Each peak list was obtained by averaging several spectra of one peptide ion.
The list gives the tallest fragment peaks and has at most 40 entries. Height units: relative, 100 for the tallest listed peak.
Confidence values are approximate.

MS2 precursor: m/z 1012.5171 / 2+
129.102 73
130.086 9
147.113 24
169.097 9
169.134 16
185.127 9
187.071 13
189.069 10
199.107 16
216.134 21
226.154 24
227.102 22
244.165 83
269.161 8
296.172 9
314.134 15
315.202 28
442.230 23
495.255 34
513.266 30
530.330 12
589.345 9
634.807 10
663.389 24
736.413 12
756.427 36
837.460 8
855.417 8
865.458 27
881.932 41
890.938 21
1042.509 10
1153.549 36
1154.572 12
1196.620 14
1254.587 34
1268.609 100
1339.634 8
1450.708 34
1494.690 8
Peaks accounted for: 147.113 y_1 +K | 315.202 y_3 +PA | 530.330 y_5 +SK | 756.427 y_7 +EP | 865.458 b_7 | 1268.609 b_10 +C(+57.02)KD | 634.807 b_10 2+ | 1494.690 b_12 +EP | 855.417 b_14 2+ +SK | 130.086 y_1-NH3 | 296.172 b_3-NH3 | 129.102 a_2 | 837.460 a_7 | 169.097 internal-PA | 199.107 internal-EP-CO | 216.134 internal-SK | 226.154 internal-KP | 227.102 internal-EP | 314.134 internal-EPS | 442.230 internal-EPSK
Proposed peptide: VGRELFYC(+57.02)KDEPSKPAK 70% / VGRELFYC(+57.02)KDPESKPAK 15% / VGRELFYC(+57.02)KDEPSKAPK 10%
These differ by one swap of neighbours.

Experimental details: The material is from Escherichia coli. For these spectra the fragmentation method was HCD.